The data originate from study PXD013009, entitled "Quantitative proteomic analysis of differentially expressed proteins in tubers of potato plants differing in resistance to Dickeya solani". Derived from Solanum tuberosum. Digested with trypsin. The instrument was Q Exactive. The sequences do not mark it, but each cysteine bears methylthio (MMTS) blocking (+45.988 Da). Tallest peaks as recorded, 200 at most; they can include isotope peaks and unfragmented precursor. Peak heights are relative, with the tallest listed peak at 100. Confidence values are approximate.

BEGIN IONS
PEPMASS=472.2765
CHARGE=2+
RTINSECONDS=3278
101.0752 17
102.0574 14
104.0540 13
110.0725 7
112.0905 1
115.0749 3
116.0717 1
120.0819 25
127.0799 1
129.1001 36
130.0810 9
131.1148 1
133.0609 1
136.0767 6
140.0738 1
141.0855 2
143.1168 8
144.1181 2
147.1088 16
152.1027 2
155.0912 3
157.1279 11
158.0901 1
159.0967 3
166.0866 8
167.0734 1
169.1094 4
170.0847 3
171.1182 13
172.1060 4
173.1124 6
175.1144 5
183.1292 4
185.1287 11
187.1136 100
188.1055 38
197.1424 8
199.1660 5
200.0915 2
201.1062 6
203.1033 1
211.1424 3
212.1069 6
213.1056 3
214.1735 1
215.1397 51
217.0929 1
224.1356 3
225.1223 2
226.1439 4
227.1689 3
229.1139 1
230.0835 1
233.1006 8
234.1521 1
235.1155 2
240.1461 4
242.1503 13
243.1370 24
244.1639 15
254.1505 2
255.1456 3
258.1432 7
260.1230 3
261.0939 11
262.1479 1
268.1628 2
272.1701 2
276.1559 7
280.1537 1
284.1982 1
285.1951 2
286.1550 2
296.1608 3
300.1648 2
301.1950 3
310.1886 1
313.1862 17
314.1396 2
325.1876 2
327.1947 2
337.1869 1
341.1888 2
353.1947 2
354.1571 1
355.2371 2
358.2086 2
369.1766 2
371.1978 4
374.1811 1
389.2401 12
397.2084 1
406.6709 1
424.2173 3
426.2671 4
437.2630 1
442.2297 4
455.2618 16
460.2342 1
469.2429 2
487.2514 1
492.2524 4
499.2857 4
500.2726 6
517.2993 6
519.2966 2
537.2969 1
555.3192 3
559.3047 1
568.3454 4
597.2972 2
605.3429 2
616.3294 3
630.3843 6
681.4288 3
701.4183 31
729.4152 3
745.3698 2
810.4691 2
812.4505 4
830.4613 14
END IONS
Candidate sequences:
#1 LEALQLEK	very high, 99%
Formula: C42H74N10O14
Theoretical neutral mass: 942.5386 Da
Precursor mass error: -0.2 ppm
Taxon: Solanum tuberosum
Order taken from the database: E7-K8
Fragment ions: {"215.1397": "a2", "225.1223": "b2-18", "243.1370": "b2", "258.1432": "y2-18", "276.1559": "y2", "296.1608": "b3-18", "313.1862": "internal ALQ", "355.2371": "internal LQL", "389.2401": "y3", "442.2297": "internal EALQ", "499.2857": "y4-18", "500.2726": "y4-17", "517.2993": "y4", "537.2969": "b5-18", "555.3192": "b5", "630.3843": "y5", "701.4183": "y6", "812.4505": "y7-18", "830.4613": "y7"}